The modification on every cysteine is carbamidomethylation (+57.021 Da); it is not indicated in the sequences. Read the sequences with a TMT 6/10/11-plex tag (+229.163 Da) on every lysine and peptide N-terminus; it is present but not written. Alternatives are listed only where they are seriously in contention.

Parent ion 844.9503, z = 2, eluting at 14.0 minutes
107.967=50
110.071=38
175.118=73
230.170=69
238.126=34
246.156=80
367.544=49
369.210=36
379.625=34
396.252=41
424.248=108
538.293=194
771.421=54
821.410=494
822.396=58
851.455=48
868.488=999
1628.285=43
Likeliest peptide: GHNPADPPSVIEAR [good, 90%]
Modified residues: only the fixed ones
Calculated monoisotopic mass: 1687.8845 Da
Mass error: +0.9 ppm
Intensity explained: 86%
Bonds covered: 5 of 13
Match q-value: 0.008
Protein: Dipeptidyl peptidase 2 (DPP7, A0A8V1AEN9)
Protein positions: 520-533
Protein's organism: Gallus gallus
Residues the ladder does not order: G1-H2, P4-D6, P7-E12
Explained peaks: y8 = 868.49, b6 = 821.41, b3 = 538.29, b2 = 424.25, y2 = 246.16, y1 = 175.12, cleaved tag = 230.17, y8-NH3 = 851.46, a2 = 396.25, imm. H = 110.07

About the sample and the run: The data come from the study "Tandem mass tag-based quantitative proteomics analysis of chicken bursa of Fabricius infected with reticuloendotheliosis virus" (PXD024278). The sample originates from Gallus gallus. The study examines how reticuloendotheliosis virus infection changes the proteome of the chicken bursa of Fabricius over time. Uninfected control chickens were compared with chickens 7, 14, 21 and 28 days after intraperitoneal infection, three chickens per group, using TMT labelling with all groups pooled in each multiplexed set. Experimental condition: strain: specific-pathogen-free chicken; material: bursa of Fabricius; fraction: 5. Digestion protease: trypsin. The measurements used Q Exactive Plus as the mass spectrometer and HCD for fragmentation.